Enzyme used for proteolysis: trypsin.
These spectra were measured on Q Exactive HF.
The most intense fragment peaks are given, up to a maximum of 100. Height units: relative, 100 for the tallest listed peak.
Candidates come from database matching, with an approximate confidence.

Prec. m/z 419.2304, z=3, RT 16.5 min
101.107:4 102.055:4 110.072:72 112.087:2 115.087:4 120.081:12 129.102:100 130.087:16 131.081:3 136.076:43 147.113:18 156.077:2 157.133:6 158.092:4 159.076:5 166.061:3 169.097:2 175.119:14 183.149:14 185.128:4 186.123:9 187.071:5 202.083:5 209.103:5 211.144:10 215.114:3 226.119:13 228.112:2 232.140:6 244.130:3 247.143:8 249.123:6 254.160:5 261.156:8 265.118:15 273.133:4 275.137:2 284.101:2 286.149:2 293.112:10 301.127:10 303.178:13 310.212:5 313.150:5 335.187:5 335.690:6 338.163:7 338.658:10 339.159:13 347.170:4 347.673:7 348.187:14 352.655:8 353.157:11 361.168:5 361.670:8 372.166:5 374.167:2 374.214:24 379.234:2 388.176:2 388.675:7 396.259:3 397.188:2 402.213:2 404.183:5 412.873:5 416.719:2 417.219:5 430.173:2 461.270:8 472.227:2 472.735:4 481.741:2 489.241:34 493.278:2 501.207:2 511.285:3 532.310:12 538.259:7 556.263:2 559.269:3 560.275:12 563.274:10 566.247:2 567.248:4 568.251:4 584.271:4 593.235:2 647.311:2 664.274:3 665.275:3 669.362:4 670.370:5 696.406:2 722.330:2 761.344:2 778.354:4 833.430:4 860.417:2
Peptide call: GKPIVNSADAAGR
Certainty: 99%
Alternatives: none
Elemental formula: C52H90N18O18
Precursor error: +1.1 ppm
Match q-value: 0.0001
Matched peaks: y1+ = 175.119, y2+ = 232.140, y3+ = 303.178, y4+ = 374.214, y5+ = 489.241, y6+ = 560.275, y7+ = 647.311, y8+ = 761.344, y9+ = 860.417, b2+ = 186.123, b4+ = 396.259, b7+ = 696.406, y1-NH3+ = 158.092, y2-NH3+ = 215.114, y3-NH3+ = 286.149, b2-NH3+ = 169.097, b4-NH3+ = 379.234, imm K = 101.107, imm R-NH3 = 112.087